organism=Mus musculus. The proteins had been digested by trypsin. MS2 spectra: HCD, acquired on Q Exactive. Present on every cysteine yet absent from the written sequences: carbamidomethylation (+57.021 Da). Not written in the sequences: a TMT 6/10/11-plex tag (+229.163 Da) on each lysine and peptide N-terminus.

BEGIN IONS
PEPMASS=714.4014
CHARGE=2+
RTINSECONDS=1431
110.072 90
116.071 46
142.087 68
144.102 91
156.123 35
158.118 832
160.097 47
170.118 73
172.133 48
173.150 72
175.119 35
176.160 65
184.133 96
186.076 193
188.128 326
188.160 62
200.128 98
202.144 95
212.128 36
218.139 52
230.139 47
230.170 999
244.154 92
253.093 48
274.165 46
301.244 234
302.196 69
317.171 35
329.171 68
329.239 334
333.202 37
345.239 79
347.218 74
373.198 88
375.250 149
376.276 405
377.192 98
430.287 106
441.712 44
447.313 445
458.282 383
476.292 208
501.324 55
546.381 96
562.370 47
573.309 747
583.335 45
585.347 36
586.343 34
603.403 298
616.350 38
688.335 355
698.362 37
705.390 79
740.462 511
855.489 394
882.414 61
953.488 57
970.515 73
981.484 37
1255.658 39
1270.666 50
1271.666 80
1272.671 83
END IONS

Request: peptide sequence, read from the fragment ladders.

A neutral mass of 1426.788 Da follows from the precursor at m/z 714.4014 with charge 2+.

y series, C-terminal end first, starting from the mass of water plus a proton (19.018):
y1 376.276: +357.258 = K(+229.16)
y2 447.313: +71.037 = A
y3 546.381: +99.068 = V
y4 603.403: +57.022 = G
y5 740.462: +137.059 = H
y6 855.489: +115.027 = D
y7 970.515: +115.026 = perhaps D
MH+ minus the last y ion: 457.28 = a gap (could be D + L/I, or E + V, after taking off the terminal +229.16, in either order)

The b ladder begins at 1.007 (a proton) and is read from the N-terminus:
b1 329.239: +328.232 = V with the terminal +229.16
b2 458.282: +129.043 = E
b3 573.309: +115.027 = perhaps D
b4 688.335: +115.026 = D
b6 882.414: +194.079 = a gap (could be G + H, in either order)
b7 981.484: +99.070 = V
Remainder from the last b ion to MH+ minus water: 428.30 = a gap (could be A + K(+229.16), in either order)

The steps fix VE[gap 115.027]DHGVAK, where a mass stands for residues that they leave open.

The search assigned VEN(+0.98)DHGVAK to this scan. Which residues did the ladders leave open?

115.027 Da is N(+0.98), whose residues add up to 115.027.
Peptide mass: 1426.782 Da (calculated).

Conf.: 99%
Annotation: y1 = 376.276; y2 = 447.313; y3 = 546.381; y4 = 603.403; y5 = 740.462; y6 = 855.489; y7 = 970.515; b1 = 329.239; b2 = 458.282; b3 = 573.309; b4 = 688.335; b6 = 882.414; b6^2 = 441.712; b7 = 981.484; y7-NH3 = 953.488; a1 = 301.244; a2 = 430.287; precursor-H2O^2 = 705.390; internal DH = 253.093; imm. H = 110.072; intact tag = 230.170